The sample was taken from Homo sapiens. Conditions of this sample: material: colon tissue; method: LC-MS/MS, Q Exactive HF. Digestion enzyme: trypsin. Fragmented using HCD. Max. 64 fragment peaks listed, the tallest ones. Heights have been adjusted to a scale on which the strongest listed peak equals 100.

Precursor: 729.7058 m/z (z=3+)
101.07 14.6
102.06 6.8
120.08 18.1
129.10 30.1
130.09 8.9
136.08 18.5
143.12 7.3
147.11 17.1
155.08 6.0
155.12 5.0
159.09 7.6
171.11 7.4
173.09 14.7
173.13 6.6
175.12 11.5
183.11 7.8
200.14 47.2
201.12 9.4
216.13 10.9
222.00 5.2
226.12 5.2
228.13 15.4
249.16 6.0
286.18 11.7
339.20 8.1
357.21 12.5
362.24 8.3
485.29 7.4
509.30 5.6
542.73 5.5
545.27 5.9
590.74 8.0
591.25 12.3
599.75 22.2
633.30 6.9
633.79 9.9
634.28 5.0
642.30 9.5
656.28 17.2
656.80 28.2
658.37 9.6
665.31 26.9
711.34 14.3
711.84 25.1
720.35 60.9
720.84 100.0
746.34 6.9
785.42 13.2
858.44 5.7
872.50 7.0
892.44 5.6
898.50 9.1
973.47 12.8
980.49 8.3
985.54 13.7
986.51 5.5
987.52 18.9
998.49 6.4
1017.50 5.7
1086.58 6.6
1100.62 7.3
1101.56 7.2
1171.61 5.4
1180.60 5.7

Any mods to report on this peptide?
Negative.

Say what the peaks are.
147.11 [y1]; 362.24 [y3]; 785.42 [y6]; 898.50 [y7]; 985.54 [y8]; 1086.58 [y9]; 980.49 [y16^2+]; 228.13 [b2]; 485.29 [b4]; 973.47 [b8]; 129.10 [y1-18]; 130.09 [y1-17]; 200.14 [a2]; 101.07 [immonium Q]; 102.06 [immonium E]; 120.08 [immonium F]

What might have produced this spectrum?
NITRPFEDQTSLEFFSKK - 0.99

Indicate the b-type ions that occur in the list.
b2, b4 and b8.

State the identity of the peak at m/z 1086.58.
That's y9 at m/z 1086.58, in other words the last 9 residues (TSLEFFSKK), charge 1+.